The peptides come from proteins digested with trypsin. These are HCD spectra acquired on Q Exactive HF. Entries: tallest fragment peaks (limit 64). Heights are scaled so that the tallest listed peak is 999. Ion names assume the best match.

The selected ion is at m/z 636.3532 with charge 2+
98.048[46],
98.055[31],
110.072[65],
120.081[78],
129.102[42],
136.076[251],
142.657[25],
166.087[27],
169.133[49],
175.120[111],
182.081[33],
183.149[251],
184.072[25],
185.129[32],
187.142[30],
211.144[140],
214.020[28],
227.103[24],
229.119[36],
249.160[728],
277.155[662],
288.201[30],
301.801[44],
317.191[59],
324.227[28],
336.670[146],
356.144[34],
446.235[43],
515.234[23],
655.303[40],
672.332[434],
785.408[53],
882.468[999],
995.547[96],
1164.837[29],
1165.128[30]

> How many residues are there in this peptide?
Its length is 11 residues.

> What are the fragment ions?
y1 (175.120), y3 (317.191), y4 (446.235), y6 (672.332), y6++ (336.670), y7 (785.408), y8 (882.468), y9 (995.547), b2 (277.155), y6-NH3 (655.303), a2 (249.160), internal IP-CO (183.149), internal IP (211.144), internal PE (227.103), internal IPL (324.227), internal PEE (356.144), imm(Y) (136.076)

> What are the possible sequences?
IYIPLPEEAAR [0.99]